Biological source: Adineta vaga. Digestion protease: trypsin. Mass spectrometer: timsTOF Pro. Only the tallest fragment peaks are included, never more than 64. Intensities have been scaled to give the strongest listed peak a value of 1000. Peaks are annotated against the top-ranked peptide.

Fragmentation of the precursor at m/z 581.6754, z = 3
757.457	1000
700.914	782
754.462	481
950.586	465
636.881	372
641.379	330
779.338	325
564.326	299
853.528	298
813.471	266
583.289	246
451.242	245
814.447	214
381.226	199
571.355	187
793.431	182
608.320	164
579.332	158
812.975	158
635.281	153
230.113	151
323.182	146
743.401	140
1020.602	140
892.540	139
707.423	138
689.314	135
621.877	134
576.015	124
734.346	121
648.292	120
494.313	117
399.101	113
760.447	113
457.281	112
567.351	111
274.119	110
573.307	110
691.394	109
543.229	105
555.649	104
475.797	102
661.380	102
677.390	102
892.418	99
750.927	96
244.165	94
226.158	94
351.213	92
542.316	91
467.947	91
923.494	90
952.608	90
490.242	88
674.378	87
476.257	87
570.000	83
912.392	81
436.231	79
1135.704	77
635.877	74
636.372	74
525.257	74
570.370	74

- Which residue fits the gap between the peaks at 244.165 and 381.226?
  Gap 137.061: histidine (H), residue mass 137.059.

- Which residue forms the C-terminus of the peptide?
  The residue is lysine (K).

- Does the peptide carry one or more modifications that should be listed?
  None.

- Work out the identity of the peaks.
  757.457 -> y14²⁺ | 700.914 -> y13²⁺ | 754.462 -> y6 | 950.586 -> y8 | 636.881 -> y11²⁺ | 641.379 -> y5 | 853.528 -> y7 | 813.471 -> y15-NH3²⁺ 13C | 381.226 -> y3 | 793.431 -> b8 | 608.320 -> b6 | 812.975 -> y15-NH3²⁺ | 230.113 -> b2 | 323.182 -> int HGK | 707.423 -> int PVIFLH | 494.313 -> y4 | 457.281 -> int PVIF | 475.797 -> y8²⁺ | 244.165 -> y2 | 226.158 -> y2-H2O | 1135.704 -> y10 | 570.370 -> int PVIFL

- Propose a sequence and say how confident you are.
  TQIGAHGKPVIFLHPK
ID confidence: very high, 99%